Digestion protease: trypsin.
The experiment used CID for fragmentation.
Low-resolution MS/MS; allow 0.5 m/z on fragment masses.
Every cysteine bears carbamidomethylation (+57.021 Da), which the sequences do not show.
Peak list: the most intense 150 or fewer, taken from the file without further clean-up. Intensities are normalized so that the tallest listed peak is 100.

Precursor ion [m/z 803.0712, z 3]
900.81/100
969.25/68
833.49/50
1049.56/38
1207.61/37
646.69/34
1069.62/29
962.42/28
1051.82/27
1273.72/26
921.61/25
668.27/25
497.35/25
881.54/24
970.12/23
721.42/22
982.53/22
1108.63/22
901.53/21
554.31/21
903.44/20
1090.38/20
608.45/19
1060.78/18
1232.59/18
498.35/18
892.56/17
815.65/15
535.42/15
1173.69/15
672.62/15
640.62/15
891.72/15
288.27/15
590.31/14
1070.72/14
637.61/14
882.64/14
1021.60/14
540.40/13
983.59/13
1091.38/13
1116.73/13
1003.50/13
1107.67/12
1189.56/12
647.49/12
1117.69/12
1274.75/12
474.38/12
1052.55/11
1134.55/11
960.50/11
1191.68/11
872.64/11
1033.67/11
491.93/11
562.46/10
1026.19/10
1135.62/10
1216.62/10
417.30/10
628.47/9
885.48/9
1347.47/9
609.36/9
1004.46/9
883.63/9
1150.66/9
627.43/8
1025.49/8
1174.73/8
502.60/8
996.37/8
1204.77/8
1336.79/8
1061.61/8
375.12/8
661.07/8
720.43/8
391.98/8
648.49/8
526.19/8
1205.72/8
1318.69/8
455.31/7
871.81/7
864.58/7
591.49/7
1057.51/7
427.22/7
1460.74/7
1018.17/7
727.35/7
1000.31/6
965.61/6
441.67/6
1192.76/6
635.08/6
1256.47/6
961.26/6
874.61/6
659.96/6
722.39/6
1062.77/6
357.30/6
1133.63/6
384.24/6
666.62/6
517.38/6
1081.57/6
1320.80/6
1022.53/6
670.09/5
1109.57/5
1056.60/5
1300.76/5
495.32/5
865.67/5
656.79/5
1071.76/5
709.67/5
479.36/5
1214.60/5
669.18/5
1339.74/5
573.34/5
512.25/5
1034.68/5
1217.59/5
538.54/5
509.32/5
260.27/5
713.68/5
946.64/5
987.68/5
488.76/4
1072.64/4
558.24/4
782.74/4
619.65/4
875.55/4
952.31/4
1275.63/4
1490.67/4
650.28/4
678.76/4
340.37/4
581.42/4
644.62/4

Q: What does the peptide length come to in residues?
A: Residue count: 21.

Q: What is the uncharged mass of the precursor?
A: Result 2406.192 Da; calc: (m/z − 1.00728) × 3.

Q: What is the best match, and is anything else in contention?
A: EVELHGINEIGFSTVNNHEIR
Match confidence: 99%

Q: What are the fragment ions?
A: 288.27 y2+, 417.30 y3+, 491.93 y8++, 535.42 y9++, 554.31 y4+, 608.45 b5+, 609.36 b5+ iso1, 637.61 y11++, 646.69 y17+++, 668.27 y5+, 669.18 y5+ iso1, 670.09 b12++, 815.65 y14++, 881.54 y7+, 882.64 y7+ iso1, 892.56 b8+, 900.81 y16++, 969.25 y17++, 982.53 y8+, 983.59 y8+ iso1, 996.37 b18++, 1021.60 b9+, 1022.53 b9+ iso1, 1052.55 y9-NH3+, 1060.78 b19++, 1069.62 y9+, 1070.72 y9+ iso1, 1090.38 y19++, 1173.69 b11-H2O+, 1174.73 b11-H2O+ iso1, 1191.68 b11+, 1192.76 b11+ iso1, 1216.62 y10+, 1217.59 y10+ iso1, 1273.72 y11+, 1274.75 y11+ iso1

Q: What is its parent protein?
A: Uncharacterized protein (Bd2223, Q6ML03, Bdellovibrio bacteriovorus), residues 182 to 202.

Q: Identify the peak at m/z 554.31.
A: mz=554.31; ion=y4+; description=the last 4 residues (HEIR), charge 1+

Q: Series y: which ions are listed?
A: y2, y3, y4, y5, y7, y8, y9, y10, y11, y14, y16, y17 and y19.

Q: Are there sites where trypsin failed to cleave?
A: No site was missed.